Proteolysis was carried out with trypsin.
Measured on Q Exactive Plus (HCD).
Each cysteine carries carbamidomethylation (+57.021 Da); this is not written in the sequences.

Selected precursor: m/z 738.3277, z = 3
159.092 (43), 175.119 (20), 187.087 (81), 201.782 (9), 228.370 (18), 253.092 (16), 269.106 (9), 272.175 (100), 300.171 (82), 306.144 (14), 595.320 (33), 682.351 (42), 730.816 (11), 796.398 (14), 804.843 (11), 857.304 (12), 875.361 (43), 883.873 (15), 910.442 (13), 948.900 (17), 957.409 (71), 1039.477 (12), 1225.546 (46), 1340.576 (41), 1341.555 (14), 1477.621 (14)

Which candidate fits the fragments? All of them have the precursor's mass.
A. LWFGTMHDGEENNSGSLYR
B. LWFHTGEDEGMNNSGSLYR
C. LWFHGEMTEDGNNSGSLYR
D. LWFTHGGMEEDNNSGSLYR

Result: A, LWFGTMHDGEENNSGSLYR. Matching b and y ions: 13 for A, 8 for B, 8 for C and 8 for D.

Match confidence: confident, 99%
Ions assigned: y1 +R 175.119; y5 595.320; y6 +S 682.351; y7 +N 796.398; y8 +N 910.442; y9 +E 1039.477; y11 +GE 1225.546; y12 +D 1340.576; y13 +H 1477.621; y14^2+ +M 804.843; y16^2+ +GT 883.873; y17^2+ +F 957.409; b2 +LW 300.171; y13-17^2+ 730.816; y16-17^2+ 875.361; y17-17^2+ 948.900; a2 272.175; internal HD 253.092; internal MH 269.106; internal FGT 306.144; W immonium 159.092